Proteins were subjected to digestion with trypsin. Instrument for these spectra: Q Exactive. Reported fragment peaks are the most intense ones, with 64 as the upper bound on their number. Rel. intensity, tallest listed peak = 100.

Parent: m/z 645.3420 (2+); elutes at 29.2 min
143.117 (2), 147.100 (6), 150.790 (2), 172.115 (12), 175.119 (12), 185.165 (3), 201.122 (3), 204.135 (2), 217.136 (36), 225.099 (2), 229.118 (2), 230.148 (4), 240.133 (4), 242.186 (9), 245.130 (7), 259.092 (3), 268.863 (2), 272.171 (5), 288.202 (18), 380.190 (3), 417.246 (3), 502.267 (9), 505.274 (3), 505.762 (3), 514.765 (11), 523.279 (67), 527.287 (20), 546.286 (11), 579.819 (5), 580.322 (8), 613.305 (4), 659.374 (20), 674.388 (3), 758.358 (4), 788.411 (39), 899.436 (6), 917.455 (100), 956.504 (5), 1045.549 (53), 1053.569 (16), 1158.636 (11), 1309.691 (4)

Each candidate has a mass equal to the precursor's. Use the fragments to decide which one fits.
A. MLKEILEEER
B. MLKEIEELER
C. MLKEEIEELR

Answer: C
How many b and y ions does each candidate match? 9 for A, 11 for B and 13 for C.

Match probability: 99%
Peak labels:
y1+: 175.119
y2+: 288.202
y3+: 417.246
y4+: 546.286
y5+: 659.374
y6+: 788.411
y7+: 917.455
y8+: 1045.549
y8++: 523.279
y9+: 1158.636
y9++: 579.819
b2+: 245.130
b4+: 502.267
y7-H2O+: 899.436
y8-NH3++: 514.765
b5-H2O+: 613.305
a2+: 217.136
LK internal: 242.186
EE internal: 259.092